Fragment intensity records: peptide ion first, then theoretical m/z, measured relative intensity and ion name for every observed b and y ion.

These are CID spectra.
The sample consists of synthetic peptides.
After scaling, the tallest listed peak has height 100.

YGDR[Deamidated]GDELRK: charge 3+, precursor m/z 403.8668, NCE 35
- (147.113 11) = y(1)
- (221.092 4) = b(2)
- (333.130 4) = b(6)++
- (336.119 1) = b(3)
- (397.651 8) = b(7)++
- (437.741 4) = y(7)++
- (454.193 1) = b(8)++
- (493.204 1) = b(4)
- (495.254 27) = y(8)++
- (523.765 100) = y(9)++
- (532.244 2) = b(9)++
- (907.379 3) = b(8)

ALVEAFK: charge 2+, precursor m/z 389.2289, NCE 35
- (185.128 32) = b(2)
- (284.197 5) = b(3)
- (294.181 2) = y(2)
- (297.168 4) = y(5)++
- (353.710 2) = y(6)++
- (365.218 3) = y(3)
- (413.239 1) = b(4)
- (484.277 1) = b(5)
- (494.261 14) = y(4)
- (593.329 100) = y(5)
- (631.345 1) = b(6)
- (706.413 2) = y(6)

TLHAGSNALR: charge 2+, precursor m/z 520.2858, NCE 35
- (352.198 11) = b(3)
- (413.220 100) = y(8)++
- (423.235 6) = b(4)
- (469.762 3) = y(9)++
- (480.257 4) = b(5)
- (560.315 2) = y(5)
- (617.337 21) = y(6)
- (688.374 27) = y(7)
- (825.433 6) = y(8)
- (865.453 1) = b(9)

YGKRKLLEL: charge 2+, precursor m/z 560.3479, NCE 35
- (261.145 4) = y(2)
- (374.229 3) = y(3)
- (386.258 1) = y(6)++
- (430.279 26) = b(7)++
- (450.305 7) = y(7)++
- (478.816 5) = y(8)++
- (487.313 10) = y(4)
- (494.801 100) = b(8)++
- (505.288 5) = b(4)
- (615.408 2) = y(5)
- (633.383 5) = b(5)
- (746.467 11) = b(6)
- (771.509 3) = y(6)
- (859.551 18) = b(7)

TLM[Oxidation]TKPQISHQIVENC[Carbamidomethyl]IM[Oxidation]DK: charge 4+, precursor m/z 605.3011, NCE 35
- (215.139 5) = b(2)
- (409.175 3) = y(3)
- (427.892 4) = b(11)+++
- (465.260 3) = b(8)++
- (498.610 3) = b(13)+++
- (512.726 2) = y(8)++
- (522.259 5) = y(4)
- (534.925 3) = y(13)+++
- (541.624 5) = b(14)+++
- (569.268 2) = y(9)++
- (577.305 6) = b(10)++
- (577.612 4) = y(14)+++
- (579.638 2) = b(15)+++
- (591.317 8) = b(5)
- (633.297 3) = y(10)++
- (641.335 3) = b(11)++
- (652.661 2) = y(16)+++
- (682.290 2) = y(5)
- (686.343 9) = y(17)+++
- (697.877 4) = b(12)++
- (735.355 100) = y(18)+++
- (747.411 4) = b(13)++
- (773.050 2) = y(19)+++
- (796.333 4) = y(6)
- (811.932 4) = b(14)++
- (868.954 2) = b(15)++
- (914.440 2) = y(15)++
- (925.375 5) = y(7)
- (948.969 3) = b(16)++
- (1024.444 3) = y(8)

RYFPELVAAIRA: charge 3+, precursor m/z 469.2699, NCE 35
- (246.156 4) = y(2)
- (251.161 5) = y(5)++
- (300.695 14) = y(6)++
- (347.171 2) = b(5)++
- (357.237 5) = y(7)++
- (359.240 22) = y(3)
- (403.713 20) = b(6)++
- (430.277 41) = y(4)
- (453.248 100) = b(7)++
- (488.766 39) = b(8)++
- (501.314 58) = y(5)
- (524.285 39) = b(9)++
- (580.827 7) = b(10)++
- (600.383 10) = y(6)
- (625.351 2) = y(11)++
- (658.877 15) = b(11)++
- (693.336 10) = b(5)
- (806.420 23) = b(6)
- (905.488 4) = b(7)

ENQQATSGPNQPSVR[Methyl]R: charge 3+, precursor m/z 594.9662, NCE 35
- (244.093 1) = b(2)
- (314.698 11) = y(5)++
- (372.151 1) = b(3)
- (484.275 9) = y(8)++
- (500.210 1) = b(4)
- (512.786 41) = y(9)++
- (556.302 53) = y(10)++
- (571.247 5) = b(5)
- (606.826 100) = y(11)++
- (642.344 84) = y(12)++
- (706.374 26) = y(13)++
- (770.403 7) = y(14)++

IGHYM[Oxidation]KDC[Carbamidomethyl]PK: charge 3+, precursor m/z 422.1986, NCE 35
- (171.113 5) = b(2)
- (308.172 8) = b(3)
- (309.639 3) = b(5)++
- (373.686 14) = b(6)++
- (397.680 8) = y(6)++
- (404.196 73) = y(3)
- (431.200 3) = b(7)++
- (471.235 5) = b(4)
- (479.212 41) = y(7)++
- (511.215 5) = b(8)++
- (519.223 14) = y(4)
- (547.742 51) = y(8)++
- (559.742 8) = b(9)++
- (576.252 100) = y(9)++
- (618.270 3) = b(5)

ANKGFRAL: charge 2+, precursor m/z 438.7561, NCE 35
- (132.102 2) = y(1)
- (186.087 5) = b(2)
- (314.182 5) = b(3)
- (337.690 12) = b(6)++
- (346.216 48) = y(6)++
- (359.240 7) = y(3)
- (371.204 3) = b(4)
- (373.209 22) = b(7)++
- (403.238 15) = y(7)++
- (506.309 10) = y(4)
- (518.272 3) = b(5)
- (563.330 100) = y(5)
- (674.373 2) = b(6)
- (691.425 13) = y(6)
- (745.410 7) = b(7)

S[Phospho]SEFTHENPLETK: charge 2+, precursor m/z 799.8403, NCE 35
- (248.160 22) = y(2)
- (255.038 3) = b(2)
- (351.195 3) = y(6)++
- (377.203 7) = y(3)
- (384.080 9) = b(3)
- (385.131 15) = b(6)++
- (415.716 7) = y(7)++
- (484.246 14) = y(8)++
- (490.287 2) = y(4)
- (506.674 4) = b(8)++
- (531.149 1) = b(4)
- (534.770 11) = y(9)++
- (555.200 6) = b(9)++
- (587.340 43) = y(5)
- (608.304 80) = y(10)++
- (611.742 9) = b(10)++
- (632.196 3) = b(5)
- (672.825 33) = y(11)++
- (676.264 4) = b(11)++
- (701.383 47) = y(6)
- (716.341 100) = y(12)++
- (726.788 14) = b(12)++
- (769.255 18) = b(6)
- (830.425 28) = y(7)
- (898.298 11) = b(7)
- (967.484 35) = y(8)
- (1012.341 16) = b(8)
- (1068.532 22) = y(9)
- (1109.394 2) = b(9)
- (1215.600 24) = y(10)
- (1222.478 8) = b(10)
- (1351.520 27) = b(11)
- (1452.568 2) = b(12)

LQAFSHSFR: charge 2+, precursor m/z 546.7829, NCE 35
- (175.119 2) = y(1)
- (242.150 27) = b(2)
- (313.187 15) = b(3)
- (317.159 2) = y(5)++
- (322.187 5) = y(2)
- (390.693 2) = y(6)++
- (409.219 11) = y(3)
- (426.212 30) = y(7)++
- (460.255 2) = b(4)
- (490.241 16) = y(8)++
- (633.310 28) = y(5)
- (684.346 5) = b(6)
- (771.378 3) = b(7)
- (780.379 35) = y(6)
- (851.416 100) = y(7)
- (918.447 3) = b(8)
- (979.474 1) = y(8)

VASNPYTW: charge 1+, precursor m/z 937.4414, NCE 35
- (306.145 8) = y(2)
- (372.188 3) = b(4)
- (469.208 3) = y(3)
- (566.261 100) = y(4)
- (632.304 18) = b(6)
- (680.304 25) = y(5)
- (733.352 47) = b(7)
- (767.336 11) = y(6)
- (838.373 2) = y(7)

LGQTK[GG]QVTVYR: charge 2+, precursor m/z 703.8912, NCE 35
- (299.171 5) = b(3)
- (338.182 59) = y(2)
- (383.216 2) = y(6)++
- (400.219 5) = b(4)
- (437.251 41) = y(3)
- (504.285 4) = y(7)++
- (538.298 100) = y(4)
- (554.809 19) = y(8)++
- (616.835 3) = b(10)++
- (618.838 12) = y(9)++
- (637.367 45) = y(5)
- (642.357 34) = b(5)
- (647.349 85) = y(10)++
- (765.425 75) = y(6)
- (770.416 18) = b(6)
- (869.484 48) = b(7)
- (970.532 20) = b(8)
- (1007.563 30) = y(7)
- (1069.600 39) = b(9)
- (1108.611 34) = y(8)
- (1232.663 17) = b(10)

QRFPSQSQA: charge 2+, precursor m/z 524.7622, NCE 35
- (218.114 5) = y(2)
- (265.148 4) = b(4)++
- (285.167 13) = b(2)
- (305.146 11) = y(3)
- (372.693 4) = b(6)++
- (416.209 13) = b(7)++
- (432.235 16) = b(3)
- (433.204 7) = y(4)
- (480.238 100) = b(8)++
- (616.320 5) = b(5)
- (617.289 18) = y(6)
- (744.379 24) = b(6)
- (764.357 16) = y(7)
- (831.411 13) = b(7)